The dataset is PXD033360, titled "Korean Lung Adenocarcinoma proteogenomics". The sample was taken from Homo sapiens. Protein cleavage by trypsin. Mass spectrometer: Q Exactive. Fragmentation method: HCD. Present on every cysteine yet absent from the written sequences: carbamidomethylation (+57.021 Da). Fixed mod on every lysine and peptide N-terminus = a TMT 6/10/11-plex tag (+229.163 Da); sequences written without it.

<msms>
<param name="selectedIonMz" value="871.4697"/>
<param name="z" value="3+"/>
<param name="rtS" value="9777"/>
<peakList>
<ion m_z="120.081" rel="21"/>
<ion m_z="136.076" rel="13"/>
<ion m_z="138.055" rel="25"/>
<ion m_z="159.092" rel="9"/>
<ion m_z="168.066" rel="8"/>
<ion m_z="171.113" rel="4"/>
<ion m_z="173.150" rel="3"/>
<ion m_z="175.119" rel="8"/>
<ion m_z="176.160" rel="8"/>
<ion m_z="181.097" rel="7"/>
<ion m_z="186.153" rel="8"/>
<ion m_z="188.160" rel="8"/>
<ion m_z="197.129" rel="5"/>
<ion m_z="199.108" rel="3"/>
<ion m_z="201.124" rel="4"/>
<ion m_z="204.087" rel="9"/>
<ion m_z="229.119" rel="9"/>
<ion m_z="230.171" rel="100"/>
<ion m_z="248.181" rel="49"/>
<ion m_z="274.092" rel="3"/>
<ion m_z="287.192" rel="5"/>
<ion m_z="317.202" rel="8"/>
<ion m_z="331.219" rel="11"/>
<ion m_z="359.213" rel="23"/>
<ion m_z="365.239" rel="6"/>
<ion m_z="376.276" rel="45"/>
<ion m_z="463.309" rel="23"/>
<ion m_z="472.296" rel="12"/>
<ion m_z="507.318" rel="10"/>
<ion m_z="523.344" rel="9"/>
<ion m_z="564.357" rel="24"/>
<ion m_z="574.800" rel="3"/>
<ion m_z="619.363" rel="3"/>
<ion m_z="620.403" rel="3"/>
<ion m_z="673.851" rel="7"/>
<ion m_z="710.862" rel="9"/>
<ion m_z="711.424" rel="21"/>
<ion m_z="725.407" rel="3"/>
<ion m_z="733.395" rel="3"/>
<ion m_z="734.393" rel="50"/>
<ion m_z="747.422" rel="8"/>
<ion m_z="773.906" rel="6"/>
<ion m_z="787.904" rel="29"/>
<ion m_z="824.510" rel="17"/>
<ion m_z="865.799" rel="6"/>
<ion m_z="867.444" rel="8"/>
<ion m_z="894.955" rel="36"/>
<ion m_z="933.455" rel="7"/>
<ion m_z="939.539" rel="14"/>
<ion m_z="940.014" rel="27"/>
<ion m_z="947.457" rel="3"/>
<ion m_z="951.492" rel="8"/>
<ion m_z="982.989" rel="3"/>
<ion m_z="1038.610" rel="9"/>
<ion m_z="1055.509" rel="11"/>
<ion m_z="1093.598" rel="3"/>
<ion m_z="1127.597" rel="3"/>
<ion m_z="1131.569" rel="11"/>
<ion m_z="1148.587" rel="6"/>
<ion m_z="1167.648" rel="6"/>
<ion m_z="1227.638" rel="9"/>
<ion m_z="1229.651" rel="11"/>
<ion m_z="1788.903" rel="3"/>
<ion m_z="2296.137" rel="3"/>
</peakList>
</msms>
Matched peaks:
whole tag: 230.171
b4: 734.393
y1: 376.276
b14^2: 894.955
b12^2: 787.904
y15^2: 940.014
y3: 564.357
b1: 359.213
y2: 463.309
imm. F: 120.081
y4: 711.424
y5: 824.510
y6: 939.539
b2: 472.296
b8-17: 1131.569
a1: 331.219
b9-18: 1227.638
y7: 1038.610
int(VE): 229.119
b15^2: 951.492
int(PT-18): 181.097
b10^2: 673.851
p-17^3: 865.799
b8: 1148.587
y8: 1167.648
int(PT-28): 171.113
int(TV): 201.124
b14: 1788.903
int(PT): 199.108
b8^2: 574.800
b3: 619.363
y18^2: 1127.597
Candidate sequences:
1. EIFDSRGNPTVEVDLFTSK	very strong
Modifications: only the fixed ones
Calculated mass: 2611.3899 Da
Bond coverage: 14 of 18
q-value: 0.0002
Taxon: Homo sapiens